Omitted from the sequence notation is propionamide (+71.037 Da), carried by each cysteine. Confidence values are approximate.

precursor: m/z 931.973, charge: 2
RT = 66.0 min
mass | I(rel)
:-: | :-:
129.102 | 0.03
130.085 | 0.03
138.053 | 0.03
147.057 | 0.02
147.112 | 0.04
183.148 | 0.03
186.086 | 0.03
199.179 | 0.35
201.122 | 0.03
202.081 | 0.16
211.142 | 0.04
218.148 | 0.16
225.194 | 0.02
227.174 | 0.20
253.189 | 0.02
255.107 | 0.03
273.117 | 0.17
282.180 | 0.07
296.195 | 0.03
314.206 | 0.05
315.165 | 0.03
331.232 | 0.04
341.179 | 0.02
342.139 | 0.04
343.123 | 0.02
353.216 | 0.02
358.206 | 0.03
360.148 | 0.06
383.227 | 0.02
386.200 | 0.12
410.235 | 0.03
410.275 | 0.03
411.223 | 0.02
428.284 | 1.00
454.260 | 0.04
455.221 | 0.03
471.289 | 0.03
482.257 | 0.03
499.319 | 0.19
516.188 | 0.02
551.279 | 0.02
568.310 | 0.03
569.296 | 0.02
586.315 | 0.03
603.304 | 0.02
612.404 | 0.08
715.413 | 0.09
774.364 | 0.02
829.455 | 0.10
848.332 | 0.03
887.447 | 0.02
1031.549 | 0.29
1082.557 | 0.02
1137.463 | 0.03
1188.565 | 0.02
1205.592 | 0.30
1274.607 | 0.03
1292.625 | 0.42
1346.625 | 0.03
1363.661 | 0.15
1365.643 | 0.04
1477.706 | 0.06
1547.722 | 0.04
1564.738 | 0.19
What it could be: {"IISNASCTTNCLAPLAK picked at isotope +1": 0.80}
Fragment ions:
mz,ion
129.102,y1-H2O
130.085,y1-NH3
147.112,y1
183.148,internal-PL-CO
186.086,internal-NA
199.179,a2
201.122,y2-NH3
202.081,internal-SN
211.142,internal-PL
218.148,y2
227.174,b2
255.107,internal-SNA-H2O
273.117,internal-SNA
282.180,internal-LAP
296.195,b3-H2O
314.206,b3
315.165,internal-ISN
331.232,y3
353.216,internal-APLA
360.148,internal-SNAS
386.200,internal-ISNA
410.235,b4-H2O
410.275,y4-H2O
411.223,b4-NH3
428.284,y4
482.257,b5-NH3
499.319,y5
568.310,b6-H2O
586.315,b6
612.404,y6
1363.661,y12

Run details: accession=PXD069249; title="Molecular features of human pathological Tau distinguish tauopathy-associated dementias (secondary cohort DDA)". Source species: Homo sapiens. Recorded for this sample: material: brain tissue, Brodmann area 39; extract: sarkosyl-insoluble fraction; clinical group: corticobasal degeneration. The proteins had been digested by trypsin. Mass spectrometer: Q Exactive HF. Fragmentation method: HCD.